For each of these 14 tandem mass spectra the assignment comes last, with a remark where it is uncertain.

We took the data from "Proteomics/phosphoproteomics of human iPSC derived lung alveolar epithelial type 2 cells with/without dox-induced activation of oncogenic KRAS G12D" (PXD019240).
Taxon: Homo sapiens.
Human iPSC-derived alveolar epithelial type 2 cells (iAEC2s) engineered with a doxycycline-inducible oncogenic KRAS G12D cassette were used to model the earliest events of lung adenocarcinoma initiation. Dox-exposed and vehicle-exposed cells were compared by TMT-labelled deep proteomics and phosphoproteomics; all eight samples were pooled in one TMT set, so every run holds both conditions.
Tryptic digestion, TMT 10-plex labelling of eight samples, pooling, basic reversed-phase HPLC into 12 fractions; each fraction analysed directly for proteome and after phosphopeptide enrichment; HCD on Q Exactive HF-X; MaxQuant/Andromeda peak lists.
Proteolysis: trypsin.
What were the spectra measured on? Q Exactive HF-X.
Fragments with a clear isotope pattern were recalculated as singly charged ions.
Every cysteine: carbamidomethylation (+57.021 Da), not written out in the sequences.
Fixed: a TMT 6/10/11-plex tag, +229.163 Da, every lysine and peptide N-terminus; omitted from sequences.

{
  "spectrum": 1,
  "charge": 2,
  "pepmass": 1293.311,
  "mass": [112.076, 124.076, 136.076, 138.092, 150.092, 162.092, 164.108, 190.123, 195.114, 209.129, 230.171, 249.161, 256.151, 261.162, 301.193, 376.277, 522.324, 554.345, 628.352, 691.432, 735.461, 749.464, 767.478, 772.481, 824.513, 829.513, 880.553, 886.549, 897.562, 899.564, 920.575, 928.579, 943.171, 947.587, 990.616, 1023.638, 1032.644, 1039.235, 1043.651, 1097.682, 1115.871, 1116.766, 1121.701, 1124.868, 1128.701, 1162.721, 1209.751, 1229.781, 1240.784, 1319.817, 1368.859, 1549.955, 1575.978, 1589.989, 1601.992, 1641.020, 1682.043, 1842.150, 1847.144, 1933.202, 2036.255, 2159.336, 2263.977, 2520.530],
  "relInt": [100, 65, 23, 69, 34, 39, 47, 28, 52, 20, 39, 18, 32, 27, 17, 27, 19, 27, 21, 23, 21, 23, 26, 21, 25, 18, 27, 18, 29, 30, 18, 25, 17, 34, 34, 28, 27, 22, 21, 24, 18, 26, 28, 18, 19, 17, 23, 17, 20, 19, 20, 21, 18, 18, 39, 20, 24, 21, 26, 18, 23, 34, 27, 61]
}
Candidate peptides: no peptide assigned
Neutral mass: 2584.607 Da

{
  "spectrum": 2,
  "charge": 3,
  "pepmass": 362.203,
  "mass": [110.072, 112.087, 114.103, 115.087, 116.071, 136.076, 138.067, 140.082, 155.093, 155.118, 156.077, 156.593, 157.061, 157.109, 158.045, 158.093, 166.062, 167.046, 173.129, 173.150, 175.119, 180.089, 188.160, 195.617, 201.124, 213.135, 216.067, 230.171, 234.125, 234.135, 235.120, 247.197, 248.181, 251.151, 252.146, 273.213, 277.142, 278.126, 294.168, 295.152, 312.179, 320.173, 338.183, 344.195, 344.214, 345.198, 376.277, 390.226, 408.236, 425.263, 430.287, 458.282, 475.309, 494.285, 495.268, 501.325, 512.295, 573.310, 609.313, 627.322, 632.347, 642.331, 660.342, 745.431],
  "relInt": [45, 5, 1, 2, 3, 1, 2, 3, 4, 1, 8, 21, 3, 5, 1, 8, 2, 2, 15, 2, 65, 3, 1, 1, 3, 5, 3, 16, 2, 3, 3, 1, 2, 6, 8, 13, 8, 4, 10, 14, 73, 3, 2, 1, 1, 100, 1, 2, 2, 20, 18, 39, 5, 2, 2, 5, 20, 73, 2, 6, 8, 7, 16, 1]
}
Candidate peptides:
1. DLDSLHR	very likely
Modified residues: only the fixed ones | Neutral mass: 1083.587 Da | Residues the ladder does not order: none
Ions assigned: 110.072 imm H, 112.087 imm R-17, 156.593 y2^2+, 157.109 y1-18, 158.093 y1-17, 173.129 SL-28 internal, 175.119 y1, 201.124 SL internal, 213.135 y3^2+, 230.171 cleaved tag, 251.151 LH internal, 294.168 y2-18, 295.152 y2-17, 312.179 y2, 320.173 SLH-18 internal, 338.183 SLH internal, 345.198 b1, 408.236 y3-17, 425.263 y3, 430.287 a2, 458.282 b2, 494.285 y4-18, 495.268 y4-17, 512.295 y4, 573.310 b3, 609.313 y5-18, 627.322 y5, 632.347 a4, 642.331 b4-18, 660.342 b4

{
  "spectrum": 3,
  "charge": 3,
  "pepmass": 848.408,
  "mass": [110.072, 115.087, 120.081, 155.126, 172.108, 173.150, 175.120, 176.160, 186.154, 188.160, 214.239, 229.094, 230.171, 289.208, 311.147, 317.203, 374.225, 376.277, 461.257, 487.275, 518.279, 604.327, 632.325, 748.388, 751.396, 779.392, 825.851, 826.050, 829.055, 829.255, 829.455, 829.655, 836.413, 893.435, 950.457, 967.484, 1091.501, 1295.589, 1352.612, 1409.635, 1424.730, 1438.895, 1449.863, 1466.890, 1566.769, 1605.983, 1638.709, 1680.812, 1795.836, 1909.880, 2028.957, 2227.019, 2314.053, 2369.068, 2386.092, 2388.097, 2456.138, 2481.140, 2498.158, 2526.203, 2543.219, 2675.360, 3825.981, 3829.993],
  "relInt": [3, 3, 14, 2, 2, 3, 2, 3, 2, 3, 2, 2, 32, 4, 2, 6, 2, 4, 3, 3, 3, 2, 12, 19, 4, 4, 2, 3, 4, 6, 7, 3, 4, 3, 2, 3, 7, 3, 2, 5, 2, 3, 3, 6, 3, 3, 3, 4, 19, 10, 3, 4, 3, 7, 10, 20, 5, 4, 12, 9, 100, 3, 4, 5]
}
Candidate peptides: unassigned
Neutral mass: 2542.202 Da

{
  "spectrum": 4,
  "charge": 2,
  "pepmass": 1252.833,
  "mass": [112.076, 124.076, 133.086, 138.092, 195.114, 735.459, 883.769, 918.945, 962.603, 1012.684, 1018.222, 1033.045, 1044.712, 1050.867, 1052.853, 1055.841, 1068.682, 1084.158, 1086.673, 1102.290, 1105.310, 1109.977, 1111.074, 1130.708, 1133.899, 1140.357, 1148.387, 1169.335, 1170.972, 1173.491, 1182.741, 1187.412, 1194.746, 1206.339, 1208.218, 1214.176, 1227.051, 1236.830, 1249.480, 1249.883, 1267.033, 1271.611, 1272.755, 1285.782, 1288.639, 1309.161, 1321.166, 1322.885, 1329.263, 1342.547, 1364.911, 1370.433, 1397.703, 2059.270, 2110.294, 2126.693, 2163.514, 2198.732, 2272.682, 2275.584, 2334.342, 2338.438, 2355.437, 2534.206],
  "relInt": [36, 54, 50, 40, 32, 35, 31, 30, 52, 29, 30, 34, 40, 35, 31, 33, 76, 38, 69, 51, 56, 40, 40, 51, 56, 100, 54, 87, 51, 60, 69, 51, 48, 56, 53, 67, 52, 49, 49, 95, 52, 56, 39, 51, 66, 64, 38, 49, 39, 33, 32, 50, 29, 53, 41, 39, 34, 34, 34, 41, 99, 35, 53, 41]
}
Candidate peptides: unidentified
Neutral mass: 2503.651 Da

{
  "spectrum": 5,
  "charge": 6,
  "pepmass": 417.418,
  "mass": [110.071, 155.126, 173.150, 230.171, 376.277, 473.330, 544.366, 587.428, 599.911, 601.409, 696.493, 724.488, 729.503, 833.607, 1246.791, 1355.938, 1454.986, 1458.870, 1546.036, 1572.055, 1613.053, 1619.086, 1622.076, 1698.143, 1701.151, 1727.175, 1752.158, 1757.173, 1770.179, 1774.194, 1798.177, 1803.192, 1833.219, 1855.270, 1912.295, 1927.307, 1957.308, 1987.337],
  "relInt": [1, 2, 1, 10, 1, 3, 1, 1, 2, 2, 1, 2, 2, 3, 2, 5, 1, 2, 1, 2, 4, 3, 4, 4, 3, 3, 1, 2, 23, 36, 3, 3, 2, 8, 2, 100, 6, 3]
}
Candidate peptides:
1. APWRIPPSAPRPKPSLDR	toss-up
Neutral mass: 2498.464 Da
Ions assigned: 230.171 cleaved tag, 1458.870 b11

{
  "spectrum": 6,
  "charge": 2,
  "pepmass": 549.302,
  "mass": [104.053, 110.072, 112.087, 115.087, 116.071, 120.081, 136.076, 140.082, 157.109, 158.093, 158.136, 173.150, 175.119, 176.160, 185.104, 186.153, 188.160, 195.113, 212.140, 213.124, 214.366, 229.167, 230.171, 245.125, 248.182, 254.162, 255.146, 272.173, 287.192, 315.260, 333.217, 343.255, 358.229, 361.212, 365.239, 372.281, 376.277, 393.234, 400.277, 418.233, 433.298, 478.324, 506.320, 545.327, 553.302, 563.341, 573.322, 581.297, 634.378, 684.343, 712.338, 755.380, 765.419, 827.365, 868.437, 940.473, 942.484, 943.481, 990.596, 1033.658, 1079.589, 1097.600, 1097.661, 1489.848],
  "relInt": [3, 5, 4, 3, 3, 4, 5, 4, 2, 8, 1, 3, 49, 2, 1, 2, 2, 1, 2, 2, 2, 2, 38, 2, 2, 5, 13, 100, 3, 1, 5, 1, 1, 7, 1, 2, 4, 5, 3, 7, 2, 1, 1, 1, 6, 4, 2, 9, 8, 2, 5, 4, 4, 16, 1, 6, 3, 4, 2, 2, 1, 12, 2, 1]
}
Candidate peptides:
1. GIYAMASR	likely
Neutral mass: 1096.589 Da
Ions assigned: 104.053 imm M, 112.087 imm R-17, 136.076 imm Y, 157.109 y1-18, 158.093 y1-17, 175.119 y1, 230.171 cleaved tag, 245.125 y2-17, 287.192 b1, 372.281 a2, 400.277 b2, 545.327 b3-18, 563.341 b3, 634.378 b4, 765.419 b5, 1097.600 parent

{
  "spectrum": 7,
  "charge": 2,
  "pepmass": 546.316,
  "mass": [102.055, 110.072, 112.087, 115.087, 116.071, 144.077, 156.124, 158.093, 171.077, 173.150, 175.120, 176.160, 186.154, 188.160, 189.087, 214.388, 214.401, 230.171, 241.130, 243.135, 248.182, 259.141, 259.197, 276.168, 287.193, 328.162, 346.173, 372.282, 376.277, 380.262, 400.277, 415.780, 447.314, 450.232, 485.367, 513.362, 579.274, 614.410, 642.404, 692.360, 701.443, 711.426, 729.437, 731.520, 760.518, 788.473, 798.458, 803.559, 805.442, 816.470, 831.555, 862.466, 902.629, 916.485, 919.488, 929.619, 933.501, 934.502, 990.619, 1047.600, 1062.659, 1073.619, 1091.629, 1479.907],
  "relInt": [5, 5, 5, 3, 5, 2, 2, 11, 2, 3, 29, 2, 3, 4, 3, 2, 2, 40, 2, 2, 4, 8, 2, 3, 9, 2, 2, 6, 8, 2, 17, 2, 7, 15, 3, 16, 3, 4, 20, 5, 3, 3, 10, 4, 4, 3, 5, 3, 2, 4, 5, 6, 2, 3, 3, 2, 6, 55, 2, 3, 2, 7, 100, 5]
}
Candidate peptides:
1. GLLESSTR	very likely
Modified residues: only the fixed ones | Neutral mass: 1090.617 Da | Residues the ladder does not order: none
Ions assigned: 102.055 imm E, 112.087 imm R-17, 158.093 y1-17, 175.120 y1, 230.171 cleaved tag, 259.141 y2-17, 259.197 a1, 276.168 y2, 287.193 b1, 346.173 y3-17, 372.282 a2, 400.277 b2, 450.232 y4, 485.367 a3, 513.362 b3, 579.274 y5, 614.410 a4, 642.404 b4, 692.360 y6, 701.443 a5, 711.426 b5-18, 729.437 b5, 788.473 a6, 798.458 b6-18, 805.442 y7, 816.470 b6, 1091.629 parent

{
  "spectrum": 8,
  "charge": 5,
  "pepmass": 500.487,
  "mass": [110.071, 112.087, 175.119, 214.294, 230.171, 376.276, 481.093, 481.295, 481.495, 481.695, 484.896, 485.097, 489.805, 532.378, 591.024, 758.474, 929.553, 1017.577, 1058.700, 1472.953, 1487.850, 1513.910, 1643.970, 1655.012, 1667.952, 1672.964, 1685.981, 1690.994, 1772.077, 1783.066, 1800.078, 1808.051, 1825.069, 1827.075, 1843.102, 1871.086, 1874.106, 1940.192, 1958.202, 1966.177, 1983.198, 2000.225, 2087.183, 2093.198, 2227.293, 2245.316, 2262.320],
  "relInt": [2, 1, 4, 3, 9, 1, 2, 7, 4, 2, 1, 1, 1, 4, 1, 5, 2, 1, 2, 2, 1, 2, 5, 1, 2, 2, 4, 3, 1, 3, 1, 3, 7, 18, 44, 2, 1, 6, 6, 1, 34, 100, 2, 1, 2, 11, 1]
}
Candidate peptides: unidentified
Neutral mass: 2497.399 Da

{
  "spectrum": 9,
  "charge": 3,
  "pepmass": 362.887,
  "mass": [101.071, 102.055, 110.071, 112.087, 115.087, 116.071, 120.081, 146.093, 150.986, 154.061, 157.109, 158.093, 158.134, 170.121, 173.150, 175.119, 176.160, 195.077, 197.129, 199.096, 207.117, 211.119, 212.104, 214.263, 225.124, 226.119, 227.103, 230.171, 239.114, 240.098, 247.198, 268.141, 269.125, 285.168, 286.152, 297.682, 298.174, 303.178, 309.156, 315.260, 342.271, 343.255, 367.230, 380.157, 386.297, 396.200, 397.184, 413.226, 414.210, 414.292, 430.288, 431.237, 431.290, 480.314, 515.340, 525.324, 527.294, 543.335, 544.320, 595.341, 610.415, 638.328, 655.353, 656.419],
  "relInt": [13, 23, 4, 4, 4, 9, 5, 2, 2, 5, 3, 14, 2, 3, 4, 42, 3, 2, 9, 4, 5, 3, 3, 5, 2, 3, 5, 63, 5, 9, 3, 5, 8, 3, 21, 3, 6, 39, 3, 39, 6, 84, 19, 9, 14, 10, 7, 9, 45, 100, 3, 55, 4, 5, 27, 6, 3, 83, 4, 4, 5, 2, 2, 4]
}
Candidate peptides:
1. IAELQQR	very likely
2. LAELQQR	long shot
Leucine and isoleucine cannot be told apart here.
Modified residues: only the fixed ones | Neutral mass: 1085.639 Da | Residues the ladder does not order: none
Ions assigned, assuming the first: 101.071 imm Q, 102.055 imm E, 112.087 imm R-17, 157.109 y1-18, 158.093 y1-17, 175.119 y1, 225.124 y5^3+, 230.171 cleaved tag, 285.168 y2-18, 286.152 y2-17, 303.178 y2, 315.260 a1, 343.255 b1, 386.297 a2, 413.226 y3-18, 414.210 y3-17, 414.292 b2, 431.237 y3, 515.340 a3, 525.324 b3-18, 527.294 y4-17, 543.335 b3, 544.320 y4, 655.353 y5-18, 656.419 b4

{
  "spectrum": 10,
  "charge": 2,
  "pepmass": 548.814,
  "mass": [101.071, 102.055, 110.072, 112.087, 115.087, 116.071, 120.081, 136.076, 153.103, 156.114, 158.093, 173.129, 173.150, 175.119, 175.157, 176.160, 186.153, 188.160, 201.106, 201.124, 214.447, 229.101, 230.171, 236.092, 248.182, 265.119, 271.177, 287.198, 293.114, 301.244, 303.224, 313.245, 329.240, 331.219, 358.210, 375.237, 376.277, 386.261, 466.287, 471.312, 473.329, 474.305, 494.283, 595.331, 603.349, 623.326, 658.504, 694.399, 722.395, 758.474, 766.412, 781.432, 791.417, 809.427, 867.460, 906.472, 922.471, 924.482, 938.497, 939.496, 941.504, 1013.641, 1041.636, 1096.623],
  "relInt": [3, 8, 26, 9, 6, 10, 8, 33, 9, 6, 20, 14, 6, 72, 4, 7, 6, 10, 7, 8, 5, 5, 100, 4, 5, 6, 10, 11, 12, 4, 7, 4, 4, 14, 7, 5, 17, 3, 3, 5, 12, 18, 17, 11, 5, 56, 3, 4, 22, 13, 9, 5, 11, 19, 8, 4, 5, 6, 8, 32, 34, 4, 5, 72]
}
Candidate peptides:
1. TYEVSLR	very likely
Modified residues: only the fixed ones | Neutral mass: 1095.613 Da | Residues the ladder does not order: none
Ions assigned: 102.055 imm E, 112.087 imm R-17, 136.076 imm Y, 158.093 y1-17, 175.119 y1, 230.171 cleaved tag, 271.177 y2-17, 303.224 a1, 331.219 b1, 358.210 y3-17, 375.237 y3, 466.287 a2, 474.305 y4, 494.283 b2, 595.331 a3, 603.349 y5, 623.326 b3, 694.399 a4, 722.395 b4, 766.412 y6, 781.432 a5, 791.417 b5-18, 809.427 b5, 1096.623 parent

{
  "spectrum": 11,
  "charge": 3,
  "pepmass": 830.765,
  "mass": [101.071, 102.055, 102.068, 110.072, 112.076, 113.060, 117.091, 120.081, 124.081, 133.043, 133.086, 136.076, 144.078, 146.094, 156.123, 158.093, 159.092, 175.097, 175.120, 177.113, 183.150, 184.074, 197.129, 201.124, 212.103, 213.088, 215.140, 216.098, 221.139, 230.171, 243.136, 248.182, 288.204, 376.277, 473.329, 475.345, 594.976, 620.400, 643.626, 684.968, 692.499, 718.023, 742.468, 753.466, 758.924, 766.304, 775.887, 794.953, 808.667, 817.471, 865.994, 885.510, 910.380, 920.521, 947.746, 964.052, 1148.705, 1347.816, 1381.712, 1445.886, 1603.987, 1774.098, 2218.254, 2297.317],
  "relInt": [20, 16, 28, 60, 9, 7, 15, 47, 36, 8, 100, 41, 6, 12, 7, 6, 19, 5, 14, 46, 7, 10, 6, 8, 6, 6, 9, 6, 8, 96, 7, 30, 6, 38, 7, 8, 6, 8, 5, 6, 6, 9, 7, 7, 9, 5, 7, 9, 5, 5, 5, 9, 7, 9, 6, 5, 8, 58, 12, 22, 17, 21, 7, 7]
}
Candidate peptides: unassigned
Neutral mass: 2489.273 Da

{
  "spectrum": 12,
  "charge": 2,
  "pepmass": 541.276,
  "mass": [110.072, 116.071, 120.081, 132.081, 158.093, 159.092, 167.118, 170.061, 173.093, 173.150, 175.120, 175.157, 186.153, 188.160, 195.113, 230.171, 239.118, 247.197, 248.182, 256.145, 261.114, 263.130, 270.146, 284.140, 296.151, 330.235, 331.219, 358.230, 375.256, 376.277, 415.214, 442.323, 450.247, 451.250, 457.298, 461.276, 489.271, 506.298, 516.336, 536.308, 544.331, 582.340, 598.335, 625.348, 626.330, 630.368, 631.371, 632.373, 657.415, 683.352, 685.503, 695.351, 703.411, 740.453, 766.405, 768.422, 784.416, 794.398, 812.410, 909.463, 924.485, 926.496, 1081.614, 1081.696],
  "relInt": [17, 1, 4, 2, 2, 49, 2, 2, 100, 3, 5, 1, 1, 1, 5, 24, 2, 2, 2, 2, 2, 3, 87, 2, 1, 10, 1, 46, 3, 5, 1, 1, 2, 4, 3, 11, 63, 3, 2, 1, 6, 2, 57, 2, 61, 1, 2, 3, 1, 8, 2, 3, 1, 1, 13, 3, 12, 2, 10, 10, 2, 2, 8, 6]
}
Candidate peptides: unknown
Neutral mass: 1080.537 Da

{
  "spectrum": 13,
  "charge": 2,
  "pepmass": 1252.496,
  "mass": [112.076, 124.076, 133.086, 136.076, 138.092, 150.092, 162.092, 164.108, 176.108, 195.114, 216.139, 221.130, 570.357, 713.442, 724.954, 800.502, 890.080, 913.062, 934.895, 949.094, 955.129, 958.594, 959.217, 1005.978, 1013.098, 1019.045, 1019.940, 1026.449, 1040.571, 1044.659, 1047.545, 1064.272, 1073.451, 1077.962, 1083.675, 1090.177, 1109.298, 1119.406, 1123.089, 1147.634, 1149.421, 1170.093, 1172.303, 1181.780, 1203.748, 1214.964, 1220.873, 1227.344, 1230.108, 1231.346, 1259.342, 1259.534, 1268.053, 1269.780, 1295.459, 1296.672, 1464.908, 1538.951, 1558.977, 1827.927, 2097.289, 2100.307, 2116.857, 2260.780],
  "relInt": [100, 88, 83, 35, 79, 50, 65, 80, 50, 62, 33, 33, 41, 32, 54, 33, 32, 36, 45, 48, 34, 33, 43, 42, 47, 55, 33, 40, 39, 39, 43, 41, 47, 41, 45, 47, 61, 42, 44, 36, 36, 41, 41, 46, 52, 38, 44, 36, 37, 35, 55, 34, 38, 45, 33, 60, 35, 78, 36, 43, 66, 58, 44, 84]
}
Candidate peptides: not identified
Neutral mass: 2502.977 Da

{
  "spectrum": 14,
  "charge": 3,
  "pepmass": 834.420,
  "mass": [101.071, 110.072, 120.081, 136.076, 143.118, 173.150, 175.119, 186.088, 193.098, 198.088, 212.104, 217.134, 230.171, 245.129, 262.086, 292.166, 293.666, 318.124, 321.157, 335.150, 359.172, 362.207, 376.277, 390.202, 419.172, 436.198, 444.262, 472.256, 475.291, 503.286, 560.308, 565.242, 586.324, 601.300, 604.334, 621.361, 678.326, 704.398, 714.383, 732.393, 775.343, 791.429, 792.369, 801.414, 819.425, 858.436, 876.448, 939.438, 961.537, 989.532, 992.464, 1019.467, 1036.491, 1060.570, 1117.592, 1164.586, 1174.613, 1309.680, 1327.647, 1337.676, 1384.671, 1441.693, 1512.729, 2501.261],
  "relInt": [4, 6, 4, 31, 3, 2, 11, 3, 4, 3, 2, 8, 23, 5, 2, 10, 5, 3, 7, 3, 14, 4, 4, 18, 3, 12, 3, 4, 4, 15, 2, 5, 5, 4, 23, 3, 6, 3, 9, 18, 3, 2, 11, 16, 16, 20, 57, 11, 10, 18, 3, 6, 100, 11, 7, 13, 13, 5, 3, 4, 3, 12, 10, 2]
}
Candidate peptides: unknown
Neutral mass: 2500.238 Da